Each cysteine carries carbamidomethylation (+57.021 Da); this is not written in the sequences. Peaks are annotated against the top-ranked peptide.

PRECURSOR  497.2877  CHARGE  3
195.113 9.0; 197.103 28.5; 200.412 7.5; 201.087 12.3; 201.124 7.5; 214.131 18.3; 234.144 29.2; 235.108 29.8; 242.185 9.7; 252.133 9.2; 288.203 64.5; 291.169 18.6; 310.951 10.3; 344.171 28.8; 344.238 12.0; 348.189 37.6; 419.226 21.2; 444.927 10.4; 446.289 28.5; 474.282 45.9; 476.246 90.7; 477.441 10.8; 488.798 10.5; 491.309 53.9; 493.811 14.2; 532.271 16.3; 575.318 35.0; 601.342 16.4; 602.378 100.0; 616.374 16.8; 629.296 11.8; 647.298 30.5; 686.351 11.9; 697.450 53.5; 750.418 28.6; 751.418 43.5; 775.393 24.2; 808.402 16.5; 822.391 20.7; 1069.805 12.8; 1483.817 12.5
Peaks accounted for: y2 +SK = 234.144; y3 +G = 291.169; y4 +G = 348.189; y5 +A = 419.226; y6 +G = 476.246; y7 +V = 575.318; y9 +AE = 775.393; b2 +GR = 214.131; b4 +FL = 474.282; b5 +K = 602.378; y8-H2O = 686.351; b2-NH3 = 197.103; b3-NH3 = 344.171; b6-H2O = 697.450; a4 = 446.289; int. AE = 201.087; int. LK = 242.185
Leading candidate: GRFLKIAEVGAGGSK
Est. probability: 99%
Modified residues: none
Chemical formula: C66H112N20O19
Bonds covered: 10 of 14
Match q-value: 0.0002
Precursor neutral mass: 1488.841 Da

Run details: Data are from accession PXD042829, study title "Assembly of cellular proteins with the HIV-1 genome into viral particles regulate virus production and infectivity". Species of origin: Homo sapiens. Conditions of this sample: strain: Jurkat Flp-In T-REx; material: GFP-trap immunoprecipitate from cell lysate. Protein digestion was performed with trypsin. Measurements were performed with Q Exactive as the instrument. The software merged each recognised isotope cluster into one peak at charge 1.